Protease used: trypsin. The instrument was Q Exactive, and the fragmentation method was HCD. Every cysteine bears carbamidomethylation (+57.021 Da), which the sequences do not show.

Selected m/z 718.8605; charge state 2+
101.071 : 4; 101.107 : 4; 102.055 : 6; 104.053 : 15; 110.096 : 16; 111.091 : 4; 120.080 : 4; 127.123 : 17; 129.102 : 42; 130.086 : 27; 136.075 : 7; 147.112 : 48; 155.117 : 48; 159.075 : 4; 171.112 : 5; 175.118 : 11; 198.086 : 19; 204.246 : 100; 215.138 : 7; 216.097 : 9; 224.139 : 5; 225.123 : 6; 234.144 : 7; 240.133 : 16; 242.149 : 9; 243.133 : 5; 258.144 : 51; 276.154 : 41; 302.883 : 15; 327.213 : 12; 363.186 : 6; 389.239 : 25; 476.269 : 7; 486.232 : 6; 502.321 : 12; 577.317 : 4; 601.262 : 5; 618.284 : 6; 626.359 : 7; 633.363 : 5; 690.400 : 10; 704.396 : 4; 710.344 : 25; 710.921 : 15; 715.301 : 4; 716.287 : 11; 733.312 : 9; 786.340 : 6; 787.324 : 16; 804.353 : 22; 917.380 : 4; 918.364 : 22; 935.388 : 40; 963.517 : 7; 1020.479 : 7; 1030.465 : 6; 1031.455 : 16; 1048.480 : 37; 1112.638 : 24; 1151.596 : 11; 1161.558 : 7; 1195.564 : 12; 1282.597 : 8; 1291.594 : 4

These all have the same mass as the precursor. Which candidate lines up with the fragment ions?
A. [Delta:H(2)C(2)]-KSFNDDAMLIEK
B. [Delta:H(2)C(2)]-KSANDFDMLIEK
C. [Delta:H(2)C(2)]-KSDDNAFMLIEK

Answer: A
The counts of b and y ions that match are 16 for A, 13 for B and 13 for C.

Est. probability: 0.90
Fragment annotation: 101.107 -> immonium K, 102.055 -> immonium E, 104.053 -> immonium M, 120.080 -> immonium F, 127.123 -> a1, 129.102 -> y1-H2O, 130.086 -> y1-NH3, 147.112 -> y1, 155.117 -> b1, 215.138 -> IE-CO internal, 224.139 -> b2-H2O, 225.123 -> b2-NH3, 242.149 -> b2, 243.133 -> IE internal, 258.144 -> y2-H2O, 276.154 -> y2, 389.239 -> y3, 486.232 -> b4-NH3, 502.321 -> y4, 601.262 -> b5-NH3, 618.284 -> b5, 633.363 -> y5, 704.396 -> y6, 710.344 -> precursor-NH3^2, 715.301 -> b6-H2O, 716.287 -> b6-NH3, 733.312 -> b6, 786.340 -> b7-H2O, 787.324 -> b7-NH3, 804.353 -> b7, 917.380 -> b8-H2O, 918.364 -> b8-NH3, 935.388 -> b8, 1020.479 -> a9, 1030.465 -> b9-H2O, 1031.455 -> b9-NH3, 1048.480 -> b9, 1161.558 -> b10, 1195.564 -> y10, 1282.597 -> y11